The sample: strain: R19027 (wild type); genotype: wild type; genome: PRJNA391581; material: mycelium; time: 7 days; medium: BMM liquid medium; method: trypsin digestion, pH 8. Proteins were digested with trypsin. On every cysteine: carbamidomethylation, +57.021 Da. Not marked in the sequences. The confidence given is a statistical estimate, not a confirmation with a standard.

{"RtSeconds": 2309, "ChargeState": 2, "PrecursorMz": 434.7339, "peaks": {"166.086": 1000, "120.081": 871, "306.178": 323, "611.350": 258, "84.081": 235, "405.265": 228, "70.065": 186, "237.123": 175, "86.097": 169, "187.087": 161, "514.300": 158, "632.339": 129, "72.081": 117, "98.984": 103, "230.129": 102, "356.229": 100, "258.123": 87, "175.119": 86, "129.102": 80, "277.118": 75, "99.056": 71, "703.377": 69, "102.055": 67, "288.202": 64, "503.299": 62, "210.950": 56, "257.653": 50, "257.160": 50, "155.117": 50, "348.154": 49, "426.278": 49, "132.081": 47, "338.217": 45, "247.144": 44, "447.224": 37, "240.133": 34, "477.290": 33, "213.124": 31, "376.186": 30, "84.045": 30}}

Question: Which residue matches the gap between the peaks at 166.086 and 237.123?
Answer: Observed 71.037, residue mass 71.037, matched to alanine (A).

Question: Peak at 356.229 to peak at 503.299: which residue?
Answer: The step is 147.070; phenylalanine (F) has residue mass 147.068 and matches it.

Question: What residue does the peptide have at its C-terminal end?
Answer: The residue is phenylalanine (F).

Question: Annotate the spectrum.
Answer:
166.086  y1
237.123  y2
257.160  b2
356.229  b3
503.299  b4
632.339  b5
703.377  b6
348.154  y3-18
240.133  b2-17
338.217  b3-18
247.144  int(VF)
277.118  int(FE)
376.186  int(VFE)
447.224  int(VFEA)
72.081  immonium V
84.045  immonium E-18
84.081  immonium K-17
102.055  immonium E
120.081  immonium F

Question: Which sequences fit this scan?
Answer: KQVFEAF (confidence 0.99)

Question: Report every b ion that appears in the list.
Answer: b2, b3, b4, b5 and b6.

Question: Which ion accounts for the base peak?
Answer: m/z 166.086 is labelled y1, which refers to the last residue (F), charge 1+.